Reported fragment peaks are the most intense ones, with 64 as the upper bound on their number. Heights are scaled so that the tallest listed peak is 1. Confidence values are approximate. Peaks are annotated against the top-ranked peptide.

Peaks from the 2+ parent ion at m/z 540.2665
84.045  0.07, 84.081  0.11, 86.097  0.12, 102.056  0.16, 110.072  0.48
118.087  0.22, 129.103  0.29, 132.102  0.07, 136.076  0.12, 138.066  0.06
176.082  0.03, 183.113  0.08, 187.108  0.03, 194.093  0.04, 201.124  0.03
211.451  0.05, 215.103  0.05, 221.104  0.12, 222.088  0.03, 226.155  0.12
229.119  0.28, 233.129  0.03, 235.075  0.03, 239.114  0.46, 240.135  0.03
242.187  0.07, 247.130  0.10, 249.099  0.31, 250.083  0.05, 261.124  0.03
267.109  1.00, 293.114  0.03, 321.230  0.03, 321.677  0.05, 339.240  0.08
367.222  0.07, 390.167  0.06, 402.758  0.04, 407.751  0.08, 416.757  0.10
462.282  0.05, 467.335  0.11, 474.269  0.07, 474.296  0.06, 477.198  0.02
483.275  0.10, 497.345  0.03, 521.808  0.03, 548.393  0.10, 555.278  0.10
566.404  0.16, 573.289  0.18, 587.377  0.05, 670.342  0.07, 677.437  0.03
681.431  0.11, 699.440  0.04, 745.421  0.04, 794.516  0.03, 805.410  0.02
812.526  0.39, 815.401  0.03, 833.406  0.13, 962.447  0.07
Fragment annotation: 84.045: immonium E-H2O; 84.081: immonium K-NH3; 102.056: immonium E; 118.087: y1; 136.076: immonium Y; 229.119: y2-H2O; 240.135: b2-H2O; 247.130: y2; 555.278: b5-H2O; 573.289: b5; 670.342: b6; 805.410: a7; 815.401: b7-H2O; 833.406: b7; 962.447: b8
Candidates, best first:
- KEVESPYEV: 0.99
PTMs: none
Chemical formula: C48H74N10O18
Mass error: +0.2 ppm
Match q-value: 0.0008
Source protein: GRB10-interacting GYF protein 2 (GIGYF2, Q6Y7W6)
Residues: 1162-1170
Protein's organism: Homo sapiens
Order not fixed by the main ion series: K1-S5

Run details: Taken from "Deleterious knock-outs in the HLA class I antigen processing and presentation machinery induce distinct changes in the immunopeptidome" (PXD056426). The sample material stems from Homo sapiens. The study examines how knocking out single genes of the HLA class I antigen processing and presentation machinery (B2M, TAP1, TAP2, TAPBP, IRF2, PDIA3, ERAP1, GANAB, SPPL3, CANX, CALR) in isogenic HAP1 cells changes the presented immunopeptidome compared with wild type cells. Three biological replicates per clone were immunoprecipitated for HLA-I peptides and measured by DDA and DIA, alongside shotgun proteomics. Conditions of this sample: strain: HAP1; material: cultured cells; extract: HLA class I immunopeptides (W6/32 immunoprecipitation). Digestion enzyme: none used. MS instrument: Q Exactive HF | fragmentation: HCD.